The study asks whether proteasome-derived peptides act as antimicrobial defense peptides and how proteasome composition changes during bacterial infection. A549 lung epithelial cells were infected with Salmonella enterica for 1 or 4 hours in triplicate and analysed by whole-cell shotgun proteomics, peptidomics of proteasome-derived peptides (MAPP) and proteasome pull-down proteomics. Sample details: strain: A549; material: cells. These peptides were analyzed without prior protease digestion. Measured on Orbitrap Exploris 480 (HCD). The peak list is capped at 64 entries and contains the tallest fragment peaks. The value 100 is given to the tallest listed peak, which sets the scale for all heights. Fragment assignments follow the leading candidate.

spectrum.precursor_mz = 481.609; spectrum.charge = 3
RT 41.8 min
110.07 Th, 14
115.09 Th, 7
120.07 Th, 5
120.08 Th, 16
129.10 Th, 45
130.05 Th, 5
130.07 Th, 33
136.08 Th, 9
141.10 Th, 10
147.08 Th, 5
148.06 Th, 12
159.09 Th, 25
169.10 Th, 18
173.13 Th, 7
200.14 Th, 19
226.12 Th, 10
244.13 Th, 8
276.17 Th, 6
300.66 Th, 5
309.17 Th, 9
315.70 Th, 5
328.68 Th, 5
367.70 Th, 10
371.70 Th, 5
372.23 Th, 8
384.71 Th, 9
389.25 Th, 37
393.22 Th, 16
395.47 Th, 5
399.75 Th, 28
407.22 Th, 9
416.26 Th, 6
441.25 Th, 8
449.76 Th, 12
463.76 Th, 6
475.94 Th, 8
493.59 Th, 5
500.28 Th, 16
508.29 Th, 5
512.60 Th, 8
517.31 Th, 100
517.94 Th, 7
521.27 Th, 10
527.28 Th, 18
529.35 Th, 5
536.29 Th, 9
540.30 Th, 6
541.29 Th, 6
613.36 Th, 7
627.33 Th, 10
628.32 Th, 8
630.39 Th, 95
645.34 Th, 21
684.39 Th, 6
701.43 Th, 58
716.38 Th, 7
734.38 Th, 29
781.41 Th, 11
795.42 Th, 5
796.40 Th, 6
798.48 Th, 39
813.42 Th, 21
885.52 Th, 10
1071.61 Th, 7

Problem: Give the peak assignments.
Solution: y1 (120.07), y2 (276.17), y3 (389.25), y4 (517.31), y5 (630.39), y5^2 (315.70), y6 (701.43), y7 (798.48), y7^2 (399.75), y8 (885.52), b2 (244.13), b3 (372.23), b5 (645.34), b6^2 (371.70), b7 (813.42), b7^2 (407.22), b8^2 (463.76), y4-17 (500.28), b2-18 (226.12), b4-18 (540.30), b5-18 (627.33), b5-17 (628.32), b7-18 (795.42), b7-17 (796.40), precursor-17^3 (475.94), internal PA-28 (141.10), internal PA (169.10), W immonium (159.09)

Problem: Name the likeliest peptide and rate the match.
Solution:
1. KDKWSPALQIRT 99%

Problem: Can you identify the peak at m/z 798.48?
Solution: That's y7 at m/z 798.48, in other words the last 7 residues (PALQIRT), charge 1+.

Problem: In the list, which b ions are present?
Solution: b2, b3, b5, b6, b7 and b8.